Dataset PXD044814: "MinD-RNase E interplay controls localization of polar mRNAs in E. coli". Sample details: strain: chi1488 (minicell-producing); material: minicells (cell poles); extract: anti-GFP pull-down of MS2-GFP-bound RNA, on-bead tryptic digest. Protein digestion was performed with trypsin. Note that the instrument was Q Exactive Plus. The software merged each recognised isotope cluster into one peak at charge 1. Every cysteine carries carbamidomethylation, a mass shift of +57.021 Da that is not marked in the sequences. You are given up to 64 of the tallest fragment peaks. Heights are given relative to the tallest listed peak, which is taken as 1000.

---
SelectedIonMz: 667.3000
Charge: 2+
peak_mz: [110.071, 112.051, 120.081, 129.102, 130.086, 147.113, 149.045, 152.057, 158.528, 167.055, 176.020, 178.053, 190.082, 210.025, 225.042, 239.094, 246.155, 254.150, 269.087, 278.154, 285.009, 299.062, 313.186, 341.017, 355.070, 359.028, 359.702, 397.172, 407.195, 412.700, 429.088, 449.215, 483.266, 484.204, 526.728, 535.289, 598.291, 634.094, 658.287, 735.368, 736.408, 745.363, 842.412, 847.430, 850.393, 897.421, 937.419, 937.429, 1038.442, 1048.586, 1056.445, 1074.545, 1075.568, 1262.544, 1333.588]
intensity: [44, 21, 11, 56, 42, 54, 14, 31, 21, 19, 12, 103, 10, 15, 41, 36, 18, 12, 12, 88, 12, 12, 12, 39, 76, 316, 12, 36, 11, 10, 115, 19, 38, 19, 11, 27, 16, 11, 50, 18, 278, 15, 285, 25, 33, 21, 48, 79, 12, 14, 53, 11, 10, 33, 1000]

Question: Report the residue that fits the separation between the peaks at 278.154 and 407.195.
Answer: The step is 129.041; glutamate (E) has residue mass 129.043 and matches it.

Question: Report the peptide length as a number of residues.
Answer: 12 residues long.

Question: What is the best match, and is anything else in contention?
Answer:
  [Gln->pyro-Glu]-QGLDSDAEKEMK | confident

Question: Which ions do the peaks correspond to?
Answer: y1-H2O (129.102); y1-NH3 (130.086); y1 (147.113); a3 (254.150); y2 (278.154); b4 (397.172); y3 (407.195); b5 (484.204); y9++ (526.728); y4 (535.289); p-H2O++ (658.287); y6 (735.368); y7 (850.393); y8 (937.429); b10-H2O (1038.442); b10 (1056.445); p (1333.588)

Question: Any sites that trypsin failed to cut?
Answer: Missed sites: 1, after K9.

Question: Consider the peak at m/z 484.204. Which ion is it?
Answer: For m/z 484.204, the assignment is b5: the first 5 residues (QGLDS), charge 1+.

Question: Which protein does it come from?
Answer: Thiol:disulfide interchange protein DsbC (dsbC, P0AEG7), residues 146 to 157.